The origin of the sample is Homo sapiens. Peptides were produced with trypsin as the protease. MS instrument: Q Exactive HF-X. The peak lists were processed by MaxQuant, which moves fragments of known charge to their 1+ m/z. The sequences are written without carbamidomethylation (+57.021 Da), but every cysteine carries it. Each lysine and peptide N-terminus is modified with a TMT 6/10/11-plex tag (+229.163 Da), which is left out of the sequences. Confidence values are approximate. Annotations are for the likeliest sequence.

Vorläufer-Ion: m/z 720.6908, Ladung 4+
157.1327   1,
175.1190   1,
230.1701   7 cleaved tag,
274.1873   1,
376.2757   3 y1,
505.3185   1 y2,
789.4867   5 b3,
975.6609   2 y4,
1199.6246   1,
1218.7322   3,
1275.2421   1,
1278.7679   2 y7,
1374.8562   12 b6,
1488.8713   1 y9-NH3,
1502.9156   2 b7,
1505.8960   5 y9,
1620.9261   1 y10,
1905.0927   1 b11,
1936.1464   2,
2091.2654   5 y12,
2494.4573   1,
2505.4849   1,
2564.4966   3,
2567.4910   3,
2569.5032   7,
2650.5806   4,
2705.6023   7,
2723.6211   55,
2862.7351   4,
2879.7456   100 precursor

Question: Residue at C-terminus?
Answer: K (lysine).

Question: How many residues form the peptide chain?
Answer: 15 amino acid residues.

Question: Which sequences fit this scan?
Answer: SKDKLDQVSSEIKEK
Probability: 99%

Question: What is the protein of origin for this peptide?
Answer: Very-long-chain 3-oxoacyl-CoA reductase (HSD17B12, Q53GQ0), residues 83 to 97.